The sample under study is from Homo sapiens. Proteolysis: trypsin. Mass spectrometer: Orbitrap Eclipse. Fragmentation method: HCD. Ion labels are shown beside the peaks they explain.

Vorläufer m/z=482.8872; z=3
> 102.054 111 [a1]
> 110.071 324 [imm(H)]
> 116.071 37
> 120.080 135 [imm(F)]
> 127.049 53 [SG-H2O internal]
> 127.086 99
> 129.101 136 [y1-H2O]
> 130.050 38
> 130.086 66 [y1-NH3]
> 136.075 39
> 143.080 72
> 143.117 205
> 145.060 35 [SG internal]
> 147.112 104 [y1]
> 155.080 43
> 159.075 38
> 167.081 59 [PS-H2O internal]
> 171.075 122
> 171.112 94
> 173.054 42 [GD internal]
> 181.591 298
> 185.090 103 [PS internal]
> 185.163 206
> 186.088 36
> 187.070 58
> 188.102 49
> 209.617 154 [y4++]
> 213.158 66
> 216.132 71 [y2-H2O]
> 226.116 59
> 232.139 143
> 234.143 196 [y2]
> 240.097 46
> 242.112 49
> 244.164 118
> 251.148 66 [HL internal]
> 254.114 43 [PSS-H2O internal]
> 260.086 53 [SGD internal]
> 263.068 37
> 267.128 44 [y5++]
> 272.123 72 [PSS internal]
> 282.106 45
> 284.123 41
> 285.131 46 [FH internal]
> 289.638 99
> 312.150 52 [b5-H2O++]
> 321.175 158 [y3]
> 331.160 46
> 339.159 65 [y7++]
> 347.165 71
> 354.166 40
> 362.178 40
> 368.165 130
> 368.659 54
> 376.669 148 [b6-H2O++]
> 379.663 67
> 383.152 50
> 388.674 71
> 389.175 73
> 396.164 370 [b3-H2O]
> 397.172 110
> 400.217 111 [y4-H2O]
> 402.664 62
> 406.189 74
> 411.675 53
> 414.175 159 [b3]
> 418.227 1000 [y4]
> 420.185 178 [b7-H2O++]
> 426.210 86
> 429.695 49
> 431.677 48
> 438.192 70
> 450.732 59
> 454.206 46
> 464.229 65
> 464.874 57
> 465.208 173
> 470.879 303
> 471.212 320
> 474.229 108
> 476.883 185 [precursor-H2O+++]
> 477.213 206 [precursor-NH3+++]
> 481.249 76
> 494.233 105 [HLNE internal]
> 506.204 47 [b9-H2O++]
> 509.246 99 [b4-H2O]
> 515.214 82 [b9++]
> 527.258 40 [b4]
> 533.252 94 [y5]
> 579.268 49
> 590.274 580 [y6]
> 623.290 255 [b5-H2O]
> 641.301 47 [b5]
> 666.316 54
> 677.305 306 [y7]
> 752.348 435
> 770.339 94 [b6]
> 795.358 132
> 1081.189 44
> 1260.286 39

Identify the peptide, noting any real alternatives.
EFHLNESGDPSSK (secure, 99%)

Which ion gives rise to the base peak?
m/z 418.227 is identified as y4, representing the last 4 residues (PSSK), charge 1+.